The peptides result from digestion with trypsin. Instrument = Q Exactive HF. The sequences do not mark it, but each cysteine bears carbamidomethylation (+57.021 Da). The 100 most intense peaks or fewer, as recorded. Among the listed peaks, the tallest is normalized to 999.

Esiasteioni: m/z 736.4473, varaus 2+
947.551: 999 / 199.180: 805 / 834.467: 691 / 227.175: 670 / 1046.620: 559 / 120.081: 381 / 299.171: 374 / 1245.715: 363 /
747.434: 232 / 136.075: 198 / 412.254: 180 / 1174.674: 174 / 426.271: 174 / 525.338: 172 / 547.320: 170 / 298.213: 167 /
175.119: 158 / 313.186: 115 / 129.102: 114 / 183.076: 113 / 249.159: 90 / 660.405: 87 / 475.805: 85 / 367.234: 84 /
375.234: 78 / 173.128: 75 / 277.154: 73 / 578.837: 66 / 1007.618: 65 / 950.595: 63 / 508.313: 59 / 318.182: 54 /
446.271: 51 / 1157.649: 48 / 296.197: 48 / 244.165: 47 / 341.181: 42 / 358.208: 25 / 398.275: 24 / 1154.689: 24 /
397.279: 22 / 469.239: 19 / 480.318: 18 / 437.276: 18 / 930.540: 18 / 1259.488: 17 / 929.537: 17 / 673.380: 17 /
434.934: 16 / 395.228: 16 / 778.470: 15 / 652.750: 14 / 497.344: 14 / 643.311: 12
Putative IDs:
  LIAQVISSLTASLR (99%)
Modifications: none
Monoisotopic mass: 1470.8770 Da
Mass error: +2.1 ppm
Bonds covered: 11 of 13
Precursor neutral mass: 1470.880 Da
Order not fixed by the main ion series: S12-L13
Interpreted peaks:
175.12 → y1 +R
375.23 → y3 +SL
446.27 → y4 +A
547.32 → y5 +T
660.41 → y6 +L
747.43 → y7 +S
834.47 → y8 +S
947.55 → y9 +I
1046.62 → y10 +V
1174.67 → y11 +Q
1245.72 → y12 +A
227.18 → b2 +LI
298.21 → b3 +A
426.27 → b4 +Q
525.34 → b5 +V
358.21 → y3-NH3
929.54 → y9-H2O
1157.65 → y11-NH3
578.84 → y11-H2O^2
508.31 → b5-NH3
199.18 → a2
398.28 → a4
497.34 → a5
299.17 → AQV internal
313.19 → IAQ internal
412.25 → IAQV internal
930.54 → y9-H2O isotope